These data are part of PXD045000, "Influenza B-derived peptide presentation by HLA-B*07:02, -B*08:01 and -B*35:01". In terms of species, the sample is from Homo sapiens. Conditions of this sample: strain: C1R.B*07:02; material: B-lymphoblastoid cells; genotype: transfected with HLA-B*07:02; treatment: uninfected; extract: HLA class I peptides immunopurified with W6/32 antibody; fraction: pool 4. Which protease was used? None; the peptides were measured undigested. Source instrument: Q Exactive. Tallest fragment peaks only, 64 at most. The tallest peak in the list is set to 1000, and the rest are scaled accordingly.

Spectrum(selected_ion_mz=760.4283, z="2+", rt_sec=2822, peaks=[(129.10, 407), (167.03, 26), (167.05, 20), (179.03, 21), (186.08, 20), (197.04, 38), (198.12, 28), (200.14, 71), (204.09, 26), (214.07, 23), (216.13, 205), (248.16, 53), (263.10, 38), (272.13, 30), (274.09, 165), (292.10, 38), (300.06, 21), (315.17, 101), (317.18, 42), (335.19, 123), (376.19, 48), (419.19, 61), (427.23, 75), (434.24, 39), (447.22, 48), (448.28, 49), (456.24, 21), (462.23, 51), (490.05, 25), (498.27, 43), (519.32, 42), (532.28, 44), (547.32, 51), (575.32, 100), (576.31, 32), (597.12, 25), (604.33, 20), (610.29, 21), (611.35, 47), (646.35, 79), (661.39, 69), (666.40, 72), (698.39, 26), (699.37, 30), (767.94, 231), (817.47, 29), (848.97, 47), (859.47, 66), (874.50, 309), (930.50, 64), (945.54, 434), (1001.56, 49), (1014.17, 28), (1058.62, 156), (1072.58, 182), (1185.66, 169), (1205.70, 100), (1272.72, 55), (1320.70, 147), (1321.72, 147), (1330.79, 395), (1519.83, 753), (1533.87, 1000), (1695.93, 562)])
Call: AKDFLAGGVAAAISKT 98%
Modified residues: none; Error: +1.0 ppm; Cleavages seen: 12 of 15; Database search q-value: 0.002; Organism: Homo sapiens; Observed mass: 1518.842 Da
Fragment annotation:
  200.14 b2
  248.16 y2
  315.17 b3
  317.18 y3-18
  335.19 y3
  376.19 internal DFL
  434.24 a4
  447.22 internal DFLA
  448.28 y4
  462.23 b4
  519.32 y5
  547.32 a5
  575.32 b5
  646.35 b6
  661.39 y7
  817.47 y9
  859.47 b9
  874.50 y10
  930.50 b10
  945.54 y11
  1001.56 b11
  1058.62 y12
  1072.58 b12
  1185.66 b13
  1205.70 y13
  1272.72 b14
  1320.70 y14